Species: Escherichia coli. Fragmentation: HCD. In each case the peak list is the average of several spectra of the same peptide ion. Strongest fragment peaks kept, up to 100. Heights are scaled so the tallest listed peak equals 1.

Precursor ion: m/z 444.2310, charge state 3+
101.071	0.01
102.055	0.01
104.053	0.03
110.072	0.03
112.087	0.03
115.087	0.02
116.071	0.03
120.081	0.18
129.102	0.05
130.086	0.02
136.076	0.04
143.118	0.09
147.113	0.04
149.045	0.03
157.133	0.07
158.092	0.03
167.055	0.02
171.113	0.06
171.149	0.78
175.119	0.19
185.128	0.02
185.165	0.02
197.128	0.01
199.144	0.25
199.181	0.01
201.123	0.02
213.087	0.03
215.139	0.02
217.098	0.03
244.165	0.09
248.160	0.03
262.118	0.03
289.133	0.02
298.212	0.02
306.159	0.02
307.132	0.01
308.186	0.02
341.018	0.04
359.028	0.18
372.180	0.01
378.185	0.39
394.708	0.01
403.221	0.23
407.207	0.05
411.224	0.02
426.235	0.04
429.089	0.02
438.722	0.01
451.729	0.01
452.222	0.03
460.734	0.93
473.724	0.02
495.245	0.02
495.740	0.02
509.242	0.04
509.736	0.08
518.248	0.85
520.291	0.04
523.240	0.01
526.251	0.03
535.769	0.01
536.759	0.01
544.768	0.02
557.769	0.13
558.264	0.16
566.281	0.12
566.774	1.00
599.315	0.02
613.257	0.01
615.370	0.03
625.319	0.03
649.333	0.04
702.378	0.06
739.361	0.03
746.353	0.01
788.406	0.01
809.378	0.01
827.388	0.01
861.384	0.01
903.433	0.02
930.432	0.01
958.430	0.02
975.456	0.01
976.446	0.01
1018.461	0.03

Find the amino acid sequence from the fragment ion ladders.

The neutral mass of the precursor (m/z 444.2310, 3+) is 1329.671 Da.

Reading the y ions from the C-terminus, with water plus a proton (19.018) as the start:
y1 175.119: +156.101 = R
y2 306.159: +131.040 = M
y3 407.207: +101.048 = T
y4 520.291: +113.084 = L/I
y5 649.333: +129.042 = E
From the last y ion to the whole peptide (MH+): 681.35 = an unresolved gap

The b ladder begins at 1.007 (a proton) and is read from the N-terminus:
b2 199.144: +198.137 = maybe V + V
b4 411.224: +212.080 = a gap that could be D + P
b5 526.251: +115.027 = D

b 526.251 plus y 649.333 differs from the neutral mass plus two protons by 156.10 = R

That gives [gap 198.137][gap 212.080]DRELTMR; these steps do not settle the rest. L = Leu or Ile.

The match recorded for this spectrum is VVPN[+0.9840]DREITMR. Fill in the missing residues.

198.137 Da is VV, whose residues add up to 198.137.
212.080 Da is PN[+0.9840], whose residues add up to 212.080.
The whole peptide comes to 1329.671 Da, against 1329.671 measured.

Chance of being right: 99%
Annotation: 175.12 is y1, 306.16 is y2, 407.21 is y3, 520.29 is y4, 649.33 is y5, 403.22 is y6++, 460.73 is y7++, 518.25 is y8++, 566.77 is y9++, 378.19 is y9+++, 199.14 is b2, 411.22 is b4, 526.25 is b5, 158.09 is y1-NH3, 289.13 is y2-NH3, 788.41 is y6-NH3, 394.71 is y6-NH3++, 903.43 is y7-NH3, 451.73 is y7-H2O++, 452.22 is y7-NH3++, 1018.46 is y8-NH3, 509.74 is y8-NH3++, 557.77 is y9-H2O++, 558.26 is y9-NH3++, 171.15 is a2, 197.13 is internal VP, 213.09 is internal PN[+0.9840], 215.14 is internal IT, 613.26 is internal PN[+0.9840]DRE, 102.06 is E immonium, 104.05 is M immonium, 112.09 is R-NH3 immonium